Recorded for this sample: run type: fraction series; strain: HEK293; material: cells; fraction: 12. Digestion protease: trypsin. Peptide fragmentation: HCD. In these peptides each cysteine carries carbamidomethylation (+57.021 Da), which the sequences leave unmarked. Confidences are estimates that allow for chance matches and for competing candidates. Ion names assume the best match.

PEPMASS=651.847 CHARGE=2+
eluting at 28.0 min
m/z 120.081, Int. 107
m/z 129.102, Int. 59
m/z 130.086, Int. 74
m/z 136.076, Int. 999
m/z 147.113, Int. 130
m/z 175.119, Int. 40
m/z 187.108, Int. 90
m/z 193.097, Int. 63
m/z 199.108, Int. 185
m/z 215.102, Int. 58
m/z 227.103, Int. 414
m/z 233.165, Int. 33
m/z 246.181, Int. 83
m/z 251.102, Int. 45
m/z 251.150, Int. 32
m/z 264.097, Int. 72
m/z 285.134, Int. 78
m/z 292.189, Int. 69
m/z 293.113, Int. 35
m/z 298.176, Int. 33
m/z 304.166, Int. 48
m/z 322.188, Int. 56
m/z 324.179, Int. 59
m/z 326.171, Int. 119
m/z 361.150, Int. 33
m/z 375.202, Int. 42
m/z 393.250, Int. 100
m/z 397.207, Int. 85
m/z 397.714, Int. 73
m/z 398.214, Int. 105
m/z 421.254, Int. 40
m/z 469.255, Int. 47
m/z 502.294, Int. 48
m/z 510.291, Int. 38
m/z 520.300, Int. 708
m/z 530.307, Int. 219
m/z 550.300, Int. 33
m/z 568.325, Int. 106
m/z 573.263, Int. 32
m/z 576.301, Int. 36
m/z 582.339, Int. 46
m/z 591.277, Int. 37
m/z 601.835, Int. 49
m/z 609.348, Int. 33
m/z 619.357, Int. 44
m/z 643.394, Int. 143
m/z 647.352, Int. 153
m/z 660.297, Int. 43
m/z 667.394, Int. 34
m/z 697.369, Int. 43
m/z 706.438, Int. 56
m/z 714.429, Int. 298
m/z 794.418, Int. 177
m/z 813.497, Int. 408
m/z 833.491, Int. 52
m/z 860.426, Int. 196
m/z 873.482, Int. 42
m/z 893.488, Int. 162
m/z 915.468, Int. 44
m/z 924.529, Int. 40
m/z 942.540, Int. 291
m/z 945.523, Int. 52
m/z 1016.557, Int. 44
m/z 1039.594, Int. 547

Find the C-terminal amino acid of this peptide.
Lysine (K).

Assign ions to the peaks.
147.113 y1
246.181 y2
393.250 y3
530.307 y4
643.394 y5
714.429 y6
813.497 y7
942.540 y8
1039.594 y9
520.300 y9(2+)
601.835 y10(2+)
264.097 b2
361.150 b3
660.297 b6
129.102 y1-H2O
130.086 y1-NH3
924.529 y8-H2O
199.108 int. PE-CO
227.103 int. PE
251.150 int. LH
285.134 int. HF
322.188 int. ALH
326.171 int. PEV
397.207 int. PEVA
421.254 int. VALH
469.255 int. ALHF
510.291 int. PEVAL
647.352 int. PEVALH
120.081 imm F
136.076 imm Y

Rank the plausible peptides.
[Carbamyl]-GYPEVALHFVK
Chance of being right: 0.99

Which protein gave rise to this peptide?
Coatomer subunit alpha (COPA, P53621), residues 633 to 643.

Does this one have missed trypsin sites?
Zero missed sites.

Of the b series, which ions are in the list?
b2, b3 and b6.

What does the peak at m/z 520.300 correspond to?
That's y9(2+) at m/z 520.300, in other words the last 9 residues (PEVALHFVK), charge 2+.